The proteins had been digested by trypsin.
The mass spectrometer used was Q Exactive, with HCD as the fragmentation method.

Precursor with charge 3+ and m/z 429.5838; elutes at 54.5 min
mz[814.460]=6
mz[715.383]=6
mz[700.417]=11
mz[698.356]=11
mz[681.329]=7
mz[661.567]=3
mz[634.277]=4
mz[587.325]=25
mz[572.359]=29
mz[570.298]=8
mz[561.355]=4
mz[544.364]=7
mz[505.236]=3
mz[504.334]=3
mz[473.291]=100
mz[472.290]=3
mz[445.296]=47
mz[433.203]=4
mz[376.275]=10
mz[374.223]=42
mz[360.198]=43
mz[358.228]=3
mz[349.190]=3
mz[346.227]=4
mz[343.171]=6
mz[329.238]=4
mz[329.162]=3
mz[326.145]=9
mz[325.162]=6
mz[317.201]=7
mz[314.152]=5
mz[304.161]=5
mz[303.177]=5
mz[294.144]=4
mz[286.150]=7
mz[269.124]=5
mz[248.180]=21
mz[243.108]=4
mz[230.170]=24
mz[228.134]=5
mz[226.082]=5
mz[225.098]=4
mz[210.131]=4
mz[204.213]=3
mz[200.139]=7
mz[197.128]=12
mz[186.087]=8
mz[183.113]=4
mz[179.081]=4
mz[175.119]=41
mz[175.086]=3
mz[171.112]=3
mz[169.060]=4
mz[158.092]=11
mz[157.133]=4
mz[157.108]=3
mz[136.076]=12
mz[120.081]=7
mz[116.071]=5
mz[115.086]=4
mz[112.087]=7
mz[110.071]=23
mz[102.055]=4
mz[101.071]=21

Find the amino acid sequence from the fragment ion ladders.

Precursor m/z 429.5838 at 3+ works out to 1285.730 Da neutral mass.

Stepping through the y ions from the C-terminus, beginning from water plus a proton (19.018):
y1 175.119: +156.101 = R
y2 303.177: +128.058 = Q
y3 360.198: +57.021 = G
y5 587.325: +227.127 = a gap that may be A + R, or L/I + N, or Q + V (this step gives no order)
y6 715.383: +128.058 = Q
Spacing between the final y ion and MH+: 571.35 = a gap that may be R + W, after taking off the terminal +229.16 (this step gives no order)

b series, N-terminal end first, starting from the mass of a proton (1.007):
b1 317.201: +316.194 = S with the terminal +229.16
b2 374.223: +57.022 = G
b3 473.291: +99.068 = V
b4 572.359: +99.068 = V
b5 700.417: +128.058 = Q
b6 814.460: +114.043 = N

From b 814.460, y 360.198 and the neutral mass: 113.09 = L/I

[TMT6plex]-SGVVQNIGQR matches; calculated mass 1285.731 Da. The masses do not tell L from I, so that choice is not read from the ladders.

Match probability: 0.99
Fragment annotation:
101.07  Q immonium
112.09  R-NH3 immonium
157.11  y1-H2O
158.09  y1-NH3
171.11  internal-IG
175.12  y1
186.09  internal-GQ
200.14  internal-VQ-CO
228.13  internal-VQ
230.17  intact tag
243.11  internal-QN
286.15  y2-NH3
303.18  y2
317.20  b1
343.17  y3-NH3
346.23  a2
360.20  y3
374.22  b2
445.30  a3
473.29  b3
544.36  a4
570.30  y5-NH3
572.36  b4
587.33  y5
698.36  y6-NH3
700.42  b5
715.38  y6
814.46  b6